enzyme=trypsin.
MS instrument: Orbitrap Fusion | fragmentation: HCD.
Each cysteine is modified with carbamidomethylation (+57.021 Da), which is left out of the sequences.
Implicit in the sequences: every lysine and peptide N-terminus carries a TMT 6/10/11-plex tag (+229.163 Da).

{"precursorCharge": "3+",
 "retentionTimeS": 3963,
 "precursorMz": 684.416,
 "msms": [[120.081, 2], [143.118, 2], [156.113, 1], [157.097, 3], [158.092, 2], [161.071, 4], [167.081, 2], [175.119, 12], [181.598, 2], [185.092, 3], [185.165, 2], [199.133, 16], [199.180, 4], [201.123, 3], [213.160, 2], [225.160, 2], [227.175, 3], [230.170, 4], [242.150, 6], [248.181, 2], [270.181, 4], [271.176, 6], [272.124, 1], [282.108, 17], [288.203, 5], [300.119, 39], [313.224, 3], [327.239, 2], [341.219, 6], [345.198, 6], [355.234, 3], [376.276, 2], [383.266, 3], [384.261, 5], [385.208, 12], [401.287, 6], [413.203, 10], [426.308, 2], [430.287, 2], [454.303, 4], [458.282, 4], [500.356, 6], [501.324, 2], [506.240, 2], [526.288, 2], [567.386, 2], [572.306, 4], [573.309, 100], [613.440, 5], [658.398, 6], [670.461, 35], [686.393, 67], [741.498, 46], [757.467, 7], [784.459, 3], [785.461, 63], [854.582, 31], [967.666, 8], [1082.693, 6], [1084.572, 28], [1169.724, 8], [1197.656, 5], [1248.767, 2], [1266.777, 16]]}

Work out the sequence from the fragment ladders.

Precursor (3+) at m/z 684.416: neutral mass 2050.226 Da.

Reading the y ions from the C-terminus, with water plus a proton (19.018) as the start:
y1 175.119: +156.101 = R
y2 288.203: +113.084 = L/I
y3 401.287: +113.084 = L/I
y4 500.356: +99.069 = V
y5 613.440: +113.084 = L/I
y6 670.461: +57.021 = G
y7 741.498: +71.037 = A
y8 854.582: +113.084 = L/I
y9 967.666: +113.084 = L/I
y10 1082.693: +115.027 = D
y11 1169.724: +87.031 = S
y12 1266.777: +97.053 = P
Subtract the last y ion from the whole peptide (MH+): 784.46 = a stretch that the mass alone does not identify

b ions read from the N-terminal end; the starting point is a proton (1.007):
b1 345.198: +344.191 = D with the terminal +229.16
b2 458.282: +113.084 = L/I
b3 573.309: +115.027 = D
b4 686.393: +113.084 = L/I
b5 785.461: +99.068 = V
b? 1084.572: +299.111 = a stretch that the mass alone does not identify
b? 1197.656: +113.084 = L/I

Matched to DLDIVPSDIIAGLVLLR, 2050.224 Da calc. The masses do not tell L from I, so that choice is not read from the ladders.

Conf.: firm
What each peak is:
- 157.097: internal PS-CO
- 158.092: y1-NH3
- 167.081: internal PS-H2O
- 175.119: y1
- 185.092: internal PS
- 185.165: internal IV-CO
- 199.180: internal II-CO
- 213.160: internal IV
- 227.175: internal II
- 230.170: whole tag
- 242.150: internal IAG
- 270.181: internal GLV
- 271.176: y2-NH3
- 282.108: internal PSD-H2O
- 288.203: y2
- 300.119: internal PSD
- 341.219: internal AGLV
- 345.198: b1
- 355.234: internal IIAG
- 383.266: internal GLVL
- 384.261: y3-NH3
- 401.287: y3
- 413.203: internal PSDI
- 430.287: a2
- 458.282: b2
- 500.356: y4
- 526.288: internal PSDII
- 573.309: b3
- 613.440: y5
- 658.398: a4
- 670.461: y6
- 686.393: b4
- 741.498: y7
- 757.467: a5
- 785.461: b5
- 854.582: y8
- 967.666: y9
- 1082.693: y10
- 1084.572: b8
- 1169.724: y11
- 1197.656: b9
- 1248.767: y12-H2O
- 1266.777: y12